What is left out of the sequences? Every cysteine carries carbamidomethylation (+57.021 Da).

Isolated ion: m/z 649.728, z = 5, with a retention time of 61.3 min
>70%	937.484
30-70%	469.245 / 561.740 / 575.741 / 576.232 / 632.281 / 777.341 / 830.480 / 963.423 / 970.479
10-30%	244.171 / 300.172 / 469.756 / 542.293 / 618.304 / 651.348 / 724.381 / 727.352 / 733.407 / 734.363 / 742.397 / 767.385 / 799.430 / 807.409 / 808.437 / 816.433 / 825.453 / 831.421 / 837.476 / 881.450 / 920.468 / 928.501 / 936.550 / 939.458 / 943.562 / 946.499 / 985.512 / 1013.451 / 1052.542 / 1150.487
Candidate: LGSYKPVNSVPFEDGHTDNHLPLLENNTH
Match confidence: low
Precursor neutral mass: 3243.604 Da
Interpreted peaks:
y8 937.484
y8++ 469.245
b9 946.499
b14++ 767.385
b9-H2O 928.501

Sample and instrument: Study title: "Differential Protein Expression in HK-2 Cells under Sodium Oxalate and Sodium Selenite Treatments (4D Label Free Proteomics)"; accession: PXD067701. The sample comes from Homo sapiens. Conditions of this sample: strain: HK-2; material: cells. Enzymatic digestion was performed using trypsin. Instrument: Q Exactive, HCD.